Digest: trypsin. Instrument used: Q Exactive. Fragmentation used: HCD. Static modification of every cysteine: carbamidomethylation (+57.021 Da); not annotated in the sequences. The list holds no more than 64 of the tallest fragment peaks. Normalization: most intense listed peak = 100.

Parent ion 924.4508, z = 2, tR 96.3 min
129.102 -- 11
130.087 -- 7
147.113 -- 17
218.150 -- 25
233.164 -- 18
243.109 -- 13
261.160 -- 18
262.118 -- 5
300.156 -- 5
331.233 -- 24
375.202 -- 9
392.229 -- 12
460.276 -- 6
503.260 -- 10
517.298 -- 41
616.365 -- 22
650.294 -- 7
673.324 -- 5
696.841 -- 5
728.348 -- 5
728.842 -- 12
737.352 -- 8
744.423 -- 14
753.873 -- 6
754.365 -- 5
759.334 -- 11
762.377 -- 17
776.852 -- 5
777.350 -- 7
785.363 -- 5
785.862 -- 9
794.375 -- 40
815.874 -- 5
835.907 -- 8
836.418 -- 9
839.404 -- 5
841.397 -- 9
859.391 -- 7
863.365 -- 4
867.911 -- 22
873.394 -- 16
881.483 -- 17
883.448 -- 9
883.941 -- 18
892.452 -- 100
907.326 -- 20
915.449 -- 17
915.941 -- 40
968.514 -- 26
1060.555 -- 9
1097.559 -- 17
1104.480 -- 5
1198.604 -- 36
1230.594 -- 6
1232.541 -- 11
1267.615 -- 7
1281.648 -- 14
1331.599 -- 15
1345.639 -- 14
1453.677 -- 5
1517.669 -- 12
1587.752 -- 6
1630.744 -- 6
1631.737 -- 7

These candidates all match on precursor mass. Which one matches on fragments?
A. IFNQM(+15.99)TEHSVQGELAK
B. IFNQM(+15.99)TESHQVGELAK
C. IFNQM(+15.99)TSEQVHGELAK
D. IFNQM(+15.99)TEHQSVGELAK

The answer is B. Tally of matched b and y ions: 25 for A, 28 for B, 23 for C and 25 for D.

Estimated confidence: 0.99
Ion assignments: 129.102 [y(1)-H2O], 130.087 [y(1)-NH3], 147.113 [y(1)], 218.150 [y(2)], 233.164 [a(2)], 243.109 [NQ internal], 261.160 [b(2)], 262.118 [FN internal], 300.156 [GEL internal], 331.233 [y(3)], 375.202 [b(3)], 460.276 [y(4)], 503.260 [b(4)], 517.298 [y(5)], 616.365 [y(6)], 650.294 [b(5)], 673.324 [y(12)(2+)], 728.348 [y(13)-H2O(2+)], 728.842 [y(13)-NH3(2+)], 737.352 [y(13)(2+)], 744.423 [y(7)], 759.334 [b(13)(2+)], 762.377 [y(14)-CH4SO(2+)], 785.363 [y(14)-H2O(2+)], 785.862 [y(14)-NH3(2+)], 794.375 [y(14)(2+)], 815.874 [b(14)(2+)], 835.907 [y(15)-CH4SO(2+)], 859.391 [y(15)-NH3(2+)], 863.365 [b(7)-NH3], 867.911 [y(15)(2+)], 881.483 [y(8)], 892.452 [p-CH4SO(2+)], 915.449 [p-H2O(2+)], 915.941 [p-NH3(2+)], 968.514 [y(9)], 1097.559 [y(10)], 1104.480 [b(9)], 1198.604 [y(11)], 1232.541 [b(10)], 1281.648 [y(12)-CH4SO], 1331.599 [b(11)], 1345.639 [y(12)], 1453.677 [b(13)-CH4SO], 1517.669 [b(13)], 1587.752 [y(14)], 1630.744 [b(14)], 1631.737 [b(14) M+1]